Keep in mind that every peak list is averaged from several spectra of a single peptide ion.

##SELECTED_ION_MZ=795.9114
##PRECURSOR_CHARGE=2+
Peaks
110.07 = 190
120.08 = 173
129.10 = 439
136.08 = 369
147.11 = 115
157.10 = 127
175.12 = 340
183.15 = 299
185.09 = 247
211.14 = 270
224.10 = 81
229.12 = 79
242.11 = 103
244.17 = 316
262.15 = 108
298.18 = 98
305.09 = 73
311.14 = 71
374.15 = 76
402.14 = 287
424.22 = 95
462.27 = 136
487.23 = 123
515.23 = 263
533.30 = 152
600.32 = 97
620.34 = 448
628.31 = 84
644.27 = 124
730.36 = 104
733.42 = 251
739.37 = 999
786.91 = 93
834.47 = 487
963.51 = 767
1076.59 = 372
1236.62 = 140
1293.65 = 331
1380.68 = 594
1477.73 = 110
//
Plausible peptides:
1) IPSGC(cam)IETLSASLSR (confidence 99%)
PTMs: carbamidomethylation on C5
Chemical formula: C66H115N19O24S
Theoretical neutral mass: 1589.8083 Da
Cleavages seen: 13 of 14
Source protein: Uncharacterized HTH-type transcriptional regulator YdcI (ydcI, P77171)
Position in protein: 226-240
Stretches of unproven order: S12-L13
Assignments: 175.12 (y1), 262.15 (y2), 462.27 (y4), 533.30 (y5), 620.34 (y6), 733.42 (y7), 834.47 (y8), 963.51 (y9), 1076.59 (y10), 1236.62 (y11), 1293.65 (y12), 1380.68 (y13), 1477.73 (y14), 739.37 (y14^2+), 211.14 (b2), 298.18 (b3), 515.23 (b5), 628.31 (b6), 730.36 (y14-H2O^2+), 183.15 (a2), 487.23 (a5), 600.32 (a6), 786.91 (precursor-H2O^2+), 157.10 (PS-CO internal), 185.09 (PS internal), 224.10 (PSG-H2O internal), 242.11 (PSG internal), 305.09 (SGC(cam) internal), 402.14 (PSGC(cam) internal), 644.27 (PSGC(cam)IE internal)

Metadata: Sample origin: Escherichia coli. Fragmentation = HCD.